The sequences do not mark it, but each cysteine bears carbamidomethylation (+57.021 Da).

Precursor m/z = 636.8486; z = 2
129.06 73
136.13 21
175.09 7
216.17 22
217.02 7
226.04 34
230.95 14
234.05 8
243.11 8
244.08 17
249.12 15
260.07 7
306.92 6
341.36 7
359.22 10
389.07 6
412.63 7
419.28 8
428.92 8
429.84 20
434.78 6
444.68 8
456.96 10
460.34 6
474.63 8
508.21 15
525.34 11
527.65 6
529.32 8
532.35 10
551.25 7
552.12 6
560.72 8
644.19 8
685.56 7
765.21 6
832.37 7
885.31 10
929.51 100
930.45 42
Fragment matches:
- y1+, 175.09
- y6+, 644.19
- y8+, 832.37
- y9+, 929.51
- b2+, 216.17
- y9+ isotope, 930.45
Peptide call: TNKPSTPTTAVR
Confidence in the match: 0.90
Mods: none
Calculated mass: 1271.6834 Da
Explained intensity: 31%
Backbone bonds with an ion: 5 of 11
Precursor neutral mass: 1271.683 Da
Residues the ladder does not order: T1-N2, S5-T6, P7-V11

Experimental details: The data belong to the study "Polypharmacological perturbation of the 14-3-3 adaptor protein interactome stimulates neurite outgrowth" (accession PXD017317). organism=Rattus norvegicus. Digestion of the proteins employed trypsin. Mass spectrometer used: Orbitrap Fusion. Fragment masses are of low resolution, good to about 0.5 m/z.